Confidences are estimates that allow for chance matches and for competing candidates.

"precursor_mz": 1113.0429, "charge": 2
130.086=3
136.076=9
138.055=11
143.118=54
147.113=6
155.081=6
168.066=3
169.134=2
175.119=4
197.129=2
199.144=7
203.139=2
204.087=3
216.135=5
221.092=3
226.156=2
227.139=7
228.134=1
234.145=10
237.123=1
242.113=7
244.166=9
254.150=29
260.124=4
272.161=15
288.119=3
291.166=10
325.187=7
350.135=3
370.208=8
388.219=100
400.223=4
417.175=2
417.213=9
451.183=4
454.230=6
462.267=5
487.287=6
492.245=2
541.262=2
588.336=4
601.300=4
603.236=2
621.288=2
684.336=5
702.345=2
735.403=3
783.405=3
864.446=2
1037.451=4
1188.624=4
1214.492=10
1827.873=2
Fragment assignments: 147.11 y1+ +K; 234.15 y2+ +S; 291.17 y3+ +G; 388.22 y4+ +P; 487.29 y5+ +V; 588.34 y6+ +T; 735.40 y7+ +F; 864.45 y8+ +E; 1188.62 y11+ +PVQ; 272.16 b2+ +(cam)-IT; 492.25 b4+ +YG; 621.29 b5+ +E; 1037.45 b10+; 130.09 y1-NH3+; 216.14 y2-H2O+; 370.21 y4-H2O+; 254.15 b2-H2O+; 417.21 b3-H2O+; 143.12 a1+; 244.17 a2+; 155.08 PG internal; 169.13 PV-CO internal; 197.13 PV internal; 221.09 YG internal; 228.13 VQ internal; 242.11 PGS internal; 288.12 GET internal; 325.19 PVQ internal; 350.14 YGE internal; 451.18 TYGE internal; 454.23 PVQE internal; 601.30 PVQEF internal; 702.35 PVQEFT internal; 136.08 imm. Y
Peptide candidates: {"(cam)-ITYGETGGNSPVQEFTVPGSK": 0.75}

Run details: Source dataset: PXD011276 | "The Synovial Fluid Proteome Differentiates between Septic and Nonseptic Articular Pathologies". The sample was obtained from Equus caballus. Synovial fluid treated with hyaluronidase, low-abundance proteins enriched with ProteoMiner beads, on-bead trypsin digestion with RapiGest; nano-LC C18 2 h gradient, Q Exactive HF positive DDA top12 HCD; Progenesis QI label-free quantification. Experimental condition: material: synovial fluid; health: osteochondrosis; extract: ProteoMiner low-abundance protein enrichment, on-bead tryptic digest. enzyme=trypsin.